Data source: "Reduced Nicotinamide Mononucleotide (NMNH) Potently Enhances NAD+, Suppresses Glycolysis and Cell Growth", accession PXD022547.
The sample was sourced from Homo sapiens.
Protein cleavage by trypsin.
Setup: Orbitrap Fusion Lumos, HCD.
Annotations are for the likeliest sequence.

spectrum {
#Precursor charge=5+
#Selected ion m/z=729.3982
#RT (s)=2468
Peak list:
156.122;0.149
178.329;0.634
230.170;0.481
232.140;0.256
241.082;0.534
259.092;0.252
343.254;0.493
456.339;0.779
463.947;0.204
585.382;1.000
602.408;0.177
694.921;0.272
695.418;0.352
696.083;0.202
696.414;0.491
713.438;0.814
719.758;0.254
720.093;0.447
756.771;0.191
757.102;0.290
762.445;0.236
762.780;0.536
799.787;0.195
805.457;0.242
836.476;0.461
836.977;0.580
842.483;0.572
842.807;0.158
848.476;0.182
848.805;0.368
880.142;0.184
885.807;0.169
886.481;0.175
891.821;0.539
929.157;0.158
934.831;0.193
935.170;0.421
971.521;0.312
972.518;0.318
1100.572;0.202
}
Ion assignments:
232.140,y2 +GR
694.921,y8^2+
836.476,y11^2+ +PGE
696.083,y13^3+ +GK(+229.16)
719.758,y14^3+ +A
762.445,y15^3+ +Q
805.457,y16^3+ +E
848.476,y17^3+ +E
343.254,b1 +(+229.16)-I
456.339,b2 +L
585.382,b3 +E
713.438,b4 +Q
842.483,b5 +E
971.521,b6 +E
1100.572,b7 +E
695.418,b4-18
696.414,b4-17
241.082,EE-18 internal
259.092,EE internal
230.170,cleaved tag
720.093,y14^3+ isotope
762.780,y15^3+ isotope
836.977,y11^2+ isotope
848.805,y17^3+ isotope
972.518,b6 isotope
First choice: (+229.16)-ILEQEEEEEQAGK(+229.16)PGEPSK(+229.16)K(+229.16)EEGR, probability 99%
PTMs: a TMT 6/10/11-plex tag on the N-terminus, a TMT 6/10/11-plex tag on K13, a TMT 6/10/11-plex tag on K19 and a TMT 6/10/11-plex tag on K20
Precursor mass error: -0.4 ppm
Matched intensity: 73%
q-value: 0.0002
Protein match: Serrate RNA effector molecule homolog (SRRT, Q9BXP5)
Protein positions: 267-290
Precursor neutral mass: 3641.955 Da
Residues the ladder does not order: G12-K13, P14-E16, P17-E22, G23-R24